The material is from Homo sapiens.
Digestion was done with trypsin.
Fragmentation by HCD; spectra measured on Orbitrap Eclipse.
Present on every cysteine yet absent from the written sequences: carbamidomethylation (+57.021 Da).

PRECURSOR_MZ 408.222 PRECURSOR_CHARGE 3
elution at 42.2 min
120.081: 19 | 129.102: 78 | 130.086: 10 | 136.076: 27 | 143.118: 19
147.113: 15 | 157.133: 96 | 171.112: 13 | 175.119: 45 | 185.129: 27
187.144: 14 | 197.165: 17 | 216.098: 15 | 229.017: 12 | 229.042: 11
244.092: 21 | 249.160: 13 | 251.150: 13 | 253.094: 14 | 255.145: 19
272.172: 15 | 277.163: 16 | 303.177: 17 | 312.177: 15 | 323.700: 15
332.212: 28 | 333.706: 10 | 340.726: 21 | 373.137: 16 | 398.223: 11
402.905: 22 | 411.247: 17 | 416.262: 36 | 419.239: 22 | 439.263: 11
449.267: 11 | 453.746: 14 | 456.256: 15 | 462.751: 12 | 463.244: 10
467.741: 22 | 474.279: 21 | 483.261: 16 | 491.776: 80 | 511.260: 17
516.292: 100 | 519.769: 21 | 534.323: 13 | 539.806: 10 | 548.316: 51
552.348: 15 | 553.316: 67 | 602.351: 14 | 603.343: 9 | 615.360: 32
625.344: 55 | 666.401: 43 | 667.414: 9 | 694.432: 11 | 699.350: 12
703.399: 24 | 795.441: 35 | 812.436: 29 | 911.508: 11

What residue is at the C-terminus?
Arginine, written R.

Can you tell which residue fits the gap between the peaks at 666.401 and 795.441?
The distance between the peaks is 129.040, which fits the residue mass of glutamate (E), 129.043.

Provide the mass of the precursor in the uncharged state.
The m/z less the proton mass (1.00728), all multiplied by 3, is 1221.644 Da.

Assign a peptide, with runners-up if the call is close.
{"ALNEELHLQR": "99%"}

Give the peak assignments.
- 157.133: a2
- 175.119: y1
- 185.129: b2
- 277.163: y4++
- 303.177: y2
- 333.706: y5++
- 373.137: internal NEE
- 398.223: y6++
- 416.262: y3
- 453.746: y7-H2O++
- 462.751: y7++
- 511.260: y8-NH3++
- 519.769: y8++
- 553.316: y4
- 666.401: y5
- 795.441: y6